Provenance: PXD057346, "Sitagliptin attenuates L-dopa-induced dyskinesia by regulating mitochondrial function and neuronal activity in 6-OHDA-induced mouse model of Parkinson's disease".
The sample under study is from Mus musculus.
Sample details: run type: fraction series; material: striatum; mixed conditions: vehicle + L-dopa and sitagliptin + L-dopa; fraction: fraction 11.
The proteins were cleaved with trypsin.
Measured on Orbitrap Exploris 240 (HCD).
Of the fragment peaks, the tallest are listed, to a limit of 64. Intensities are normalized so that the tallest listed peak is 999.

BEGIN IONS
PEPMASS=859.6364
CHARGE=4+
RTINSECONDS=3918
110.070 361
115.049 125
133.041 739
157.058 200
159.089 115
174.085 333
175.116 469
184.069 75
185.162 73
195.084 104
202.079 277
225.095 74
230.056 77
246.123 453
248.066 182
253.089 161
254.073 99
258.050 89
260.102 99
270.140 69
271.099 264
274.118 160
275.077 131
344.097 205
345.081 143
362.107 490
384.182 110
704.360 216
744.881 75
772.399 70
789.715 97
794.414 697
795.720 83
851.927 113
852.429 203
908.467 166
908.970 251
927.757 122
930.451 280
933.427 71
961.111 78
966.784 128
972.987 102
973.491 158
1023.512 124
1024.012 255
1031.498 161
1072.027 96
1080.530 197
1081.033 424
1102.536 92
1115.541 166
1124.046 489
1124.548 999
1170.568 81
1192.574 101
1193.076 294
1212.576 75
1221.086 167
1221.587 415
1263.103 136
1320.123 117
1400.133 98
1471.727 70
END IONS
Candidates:
  NSC[Carbamidomethyl]IVC[Carbamidomethyl]NM[Oxidation]GHSNTEIDVTSLRTPELTWER (0.99)
Share of listed intensity explained: 80%; Bond coverage: 16 of 28; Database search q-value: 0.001; Organism: Mus musculus; Order not shown by the fragments: N1-S2, I4-M8, T18-R21, P23-E24, L25-E28
Ion assignments: 110.070: Imm-H | 133.041: Imm-C(cam) | 159.089: Imm-W | 174.085: a2 | 175.116: y1 | 184.069: b2-H2O | 195.084: GH internal | 202.079: b2 | 225.095: HS internal | 230.056: SC[Carbamidomethyl]-H2O internal | 246.123: C[Carbamidomethyl]I-CO internal | 248.066: SC[Carbamidomethyl] internal | 260.102: VC[Carbamidomethyl] internal | 274.118: C[Carbamidomethyl]I internal | 275.077: C[Carbamidomethyl]N internal | 344.097: b3-H2O | 345.081: b3-NH3 | 362.107: b3 | 704.360: y5 | 744.881: y12^2 | 794.414: y13^2 | 851.927: y14^2 | 852.429: y14^2 13C | 908.467: y15^2 | 908.970: y15^2 13C | 930.451: y7 | 972.987: y16^2 | 973.491: y16^2 13C | 1023.512: y17^2 | 1024.012: y17^2 13C | 1031.498: y8 | 1072.027: y18-NH3^2 | 1080.530: y18^2 | 1081.033: y18^2 13C | 1115.541: y19-NH3^2 | 1124.046: y19^2 | 1124.548: y19^2 13C | 1170.568: y9-NH3 | 1192.574: y20^2 | 1212.576: y21-NH3^2 | 1221.086: y21^2 | 1221.587: y21^2 13C | 1471.727: y12-NH3